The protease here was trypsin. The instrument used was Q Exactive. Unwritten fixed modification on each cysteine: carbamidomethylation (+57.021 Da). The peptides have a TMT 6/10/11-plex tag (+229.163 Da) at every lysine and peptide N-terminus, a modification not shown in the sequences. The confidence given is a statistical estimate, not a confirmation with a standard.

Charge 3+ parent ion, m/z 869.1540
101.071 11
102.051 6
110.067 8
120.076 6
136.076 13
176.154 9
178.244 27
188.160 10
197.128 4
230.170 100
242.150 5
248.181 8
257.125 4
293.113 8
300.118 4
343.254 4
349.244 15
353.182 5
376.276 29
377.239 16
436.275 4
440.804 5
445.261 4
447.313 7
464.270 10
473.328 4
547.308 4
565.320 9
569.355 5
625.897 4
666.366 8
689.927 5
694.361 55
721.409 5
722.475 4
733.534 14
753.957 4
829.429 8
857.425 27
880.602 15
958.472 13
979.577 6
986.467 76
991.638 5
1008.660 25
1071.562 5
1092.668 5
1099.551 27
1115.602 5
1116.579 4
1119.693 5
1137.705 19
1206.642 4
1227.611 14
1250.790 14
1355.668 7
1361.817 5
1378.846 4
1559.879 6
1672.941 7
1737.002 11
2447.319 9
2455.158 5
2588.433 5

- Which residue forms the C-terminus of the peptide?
  Lysine, K.

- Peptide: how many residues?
  Length: 15 residues.

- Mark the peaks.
  imm Q (101.071) | imm Y (136.076) | intact tag (230.170) | LQ internal (242.150) | QQ internal (257.125) | EY internal (293.113) | a1 (349.244) | y1 (376.276) | b1 (377.239) | a2 (436.275) | y3²⁺ (440.804) | b2 (464.270) | b3-H2O (547.308) | b3 (565.320) | y5²⁺ (569.355) | y6²⁺ (625.897) | a4 (666.366) | y7²⁺ (689.927) | b4 (694.361) | y2 (733.534) | y8²⁺ (753.957) | a5 (829.429) | b5 (857.425) | y3 (880.602) | a6 (958.472) | b6 (986.467) | y4-NH3 (991.638) | y4 (1008.660) | a7 (1071.562) | b7 (1099.551) | b14²⁺ (1115.602) | y5-H2O (1119.693) | y5 (1137.705) | b8 (1227.611) | y6 (1250.790) | b9 (1355.668) | y7-NH3 (1361.817) | y7 (1378.846)

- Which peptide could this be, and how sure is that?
  FSTEYELQQLEQFKK (confident)

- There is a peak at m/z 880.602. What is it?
  The annotation at m/z 880.602 is y3, which stands for the last 3 residues (FKK), charge 1+.

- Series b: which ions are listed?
  b1, b2, b3, b4, b5, b6, b7, b8, b9 and b14.

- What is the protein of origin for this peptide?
  Aminopeptidase N (ANPEP, P15144), residues 909 to 923.

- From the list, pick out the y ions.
  y1, y2, y3, y4, y5, y6, y7 and y8.